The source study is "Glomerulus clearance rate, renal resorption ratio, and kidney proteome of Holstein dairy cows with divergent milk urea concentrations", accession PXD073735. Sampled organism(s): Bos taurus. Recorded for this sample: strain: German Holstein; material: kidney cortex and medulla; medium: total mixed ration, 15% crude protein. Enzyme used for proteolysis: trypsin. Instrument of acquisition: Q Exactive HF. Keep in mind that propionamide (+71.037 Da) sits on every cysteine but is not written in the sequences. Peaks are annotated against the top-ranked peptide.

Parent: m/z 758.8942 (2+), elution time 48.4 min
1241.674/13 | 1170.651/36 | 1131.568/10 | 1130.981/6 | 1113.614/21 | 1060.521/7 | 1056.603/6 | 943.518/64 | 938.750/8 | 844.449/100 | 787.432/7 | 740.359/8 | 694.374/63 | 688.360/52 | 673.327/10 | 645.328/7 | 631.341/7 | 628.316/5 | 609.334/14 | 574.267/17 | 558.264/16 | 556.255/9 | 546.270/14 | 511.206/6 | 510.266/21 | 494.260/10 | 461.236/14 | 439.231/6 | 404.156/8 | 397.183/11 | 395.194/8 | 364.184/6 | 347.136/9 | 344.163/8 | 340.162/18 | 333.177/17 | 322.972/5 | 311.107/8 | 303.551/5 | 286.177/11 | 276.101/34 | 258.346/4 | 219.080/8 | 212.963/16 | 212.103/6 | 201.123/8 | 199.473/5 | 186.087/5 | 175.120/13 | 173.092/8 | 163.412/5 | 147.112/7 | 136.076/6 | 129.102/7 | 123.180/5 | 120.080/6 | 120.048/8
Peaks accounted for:
y1 147.112
y3 333.177
y4 461.236
y6 631.341
y7 688.360
y8 787.432
y9 844.449
y10 943.518
y11 1056.603
y12 1113.614
y13 1170.651
y14 1241.674
b3 276.101
b4 347.136
b5 404.156
b7 574.267
b8 673.327
y1-H2O 129.102
b3-CH4SO 212.103
b5-CH4SO 340.162
b6-CH4SO 397.183
b7-CH4SO 510.266
b7-H2O 556.255
b8-CH4SO 609.334
a7 546.270
QG internal 186.087
M[Oxidation]A internal 219.080
Proposed peptide: AGM[Oxidation]AGGLVGVGGIQGEK
Confidence: 0.99
Other contenders: none
PTMs: oxidation on M3 | Monoisotopic mass: 1515.7715 Da | Precursor mass error: +1.5 ppm | Intensity explained: 65% | Bonds covered: 12 of 16 | Source protein: KRT18 protein (KRT18, A6H7D3) | Position in protein: 77-93 | Neutral mass: 1515.774 Da | Cleavage: one end was not made by the enzyme | Order not shown by the fragments: A1-M3, G12-I13, G15-E16